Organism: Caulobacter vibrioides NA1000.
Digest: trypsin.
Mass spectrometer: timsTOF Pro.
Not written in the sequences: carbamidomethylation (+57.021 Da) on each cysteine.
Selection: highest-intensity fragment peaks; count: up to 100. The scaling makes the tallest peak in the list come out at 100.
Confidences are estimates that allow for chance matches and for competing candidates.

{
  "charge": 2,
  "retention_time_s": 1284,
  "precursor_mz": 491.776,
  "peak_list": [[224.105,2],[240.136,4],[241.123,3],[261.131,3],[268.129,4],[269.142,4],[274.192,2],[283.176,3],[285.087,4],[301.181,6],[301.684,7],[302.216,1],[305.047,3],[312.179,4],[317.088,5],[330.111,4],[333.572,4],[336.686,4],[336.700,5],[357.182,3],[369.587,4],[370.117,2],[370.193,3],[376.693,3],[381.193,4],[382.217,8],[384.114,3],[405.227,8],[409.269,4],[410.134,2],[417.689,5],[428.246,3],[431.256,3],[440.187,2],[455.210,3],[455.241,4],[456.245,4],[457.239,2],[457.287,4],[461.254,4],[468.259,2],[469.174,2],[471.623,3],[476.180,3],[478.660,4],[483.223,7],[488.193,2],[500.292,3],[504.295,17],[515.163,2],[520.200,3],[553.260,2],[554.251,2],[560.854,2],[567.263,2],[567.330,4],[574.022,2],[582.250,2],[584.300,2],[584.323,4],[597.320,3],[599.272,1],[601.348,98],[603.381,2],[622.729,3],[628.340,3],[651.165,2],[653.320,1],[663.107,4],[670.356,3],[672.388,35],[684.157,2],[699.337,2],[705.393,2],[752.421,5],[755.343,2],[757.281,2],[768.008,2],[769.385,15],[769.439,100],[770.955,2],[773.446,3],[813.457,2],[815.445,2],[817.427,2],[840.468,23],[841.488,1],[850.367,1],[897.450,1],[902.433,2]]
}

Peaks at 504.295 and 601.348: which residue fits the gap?
Difference 97.053, in line with proline (P) (residue mass 97.053).

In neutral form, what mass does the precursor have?
Using (m/z − 1.00728) × 2, the mass is 981.537 Da.

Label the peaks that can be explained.
274.192,y(2) +VR
405.227,y(3) +M
504.295,y(4) +V
601.348,y(5) +P
301.181,y(5) 2+
672.388,y(6) +A
336.700,y(6) 2+
769.439,y(7) +P
840.468,y(8) +A
584.323,y(5)-NH3
752.421,y(7)-NH3
461.254,b(6)-H2O
240.136,internal AAP

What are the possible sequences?
AAAPAPVMVR (99%)

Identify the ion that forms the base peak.
At m/z 769.439: y(7), corresponding to the last 7 residues (PAPVMVR), charge 1+.

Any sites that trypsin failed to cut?
Count: 0.